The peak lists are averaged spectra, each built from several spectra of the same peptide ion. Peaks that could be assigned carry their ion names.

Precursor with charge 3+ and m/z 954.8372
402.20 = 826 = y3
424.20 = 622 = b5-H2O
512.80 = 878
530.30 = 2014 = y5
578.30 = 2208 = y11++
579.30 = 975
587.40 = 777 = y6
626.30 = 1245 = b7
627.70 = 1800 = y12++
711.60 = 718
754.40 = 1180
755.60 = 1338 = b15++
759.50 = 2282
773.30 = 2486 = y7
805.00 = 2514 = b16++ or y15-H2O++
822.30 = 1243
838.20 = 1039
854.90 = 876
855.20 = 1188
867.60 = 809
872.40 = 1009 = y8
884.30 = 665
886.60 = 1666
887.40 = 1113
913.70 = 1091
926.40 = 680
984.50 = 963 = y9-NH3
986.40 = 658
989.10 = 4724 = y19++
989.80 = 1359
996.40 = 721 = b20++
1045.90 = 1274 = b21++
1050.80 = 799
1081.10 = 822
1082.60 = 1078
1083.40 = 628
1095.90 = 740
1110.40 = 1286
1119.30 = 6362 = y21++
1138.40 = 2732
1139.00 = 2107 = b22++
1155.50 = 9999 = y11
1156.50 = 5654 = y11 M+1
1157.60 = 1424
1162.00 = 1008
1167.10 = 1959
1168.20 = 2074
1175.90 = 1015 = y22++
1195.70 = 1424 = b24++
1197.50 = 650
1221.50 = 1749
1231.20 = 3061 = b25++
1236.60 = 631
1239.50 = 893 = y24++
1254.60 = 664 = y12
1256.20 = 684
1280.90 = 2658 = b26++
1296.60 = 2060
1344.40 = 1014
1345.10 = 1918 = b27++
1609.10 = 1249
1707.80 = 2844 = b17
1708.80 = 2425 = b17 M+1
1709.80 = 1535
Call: IAAEGALPYPPGVLC(cam)VVPGEVWGGAVQR
How sure: very likely
PTMs: carbamidomethylation on C15; Intensity explained: 61%; Bond coverage: 15 of 27; Protein: Constitutive ornithine decarboxylase (speC, P21169); Protein positions: 644-671; Stretches of unproven order: I1-E4, G5-A6, P8-Y9, P10-C15, P18-E20

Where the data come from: The sample is from Escherichia coli. Fragmentation type: CID. Fragments were measured at unit resolution, so match them within 0.5 m/z.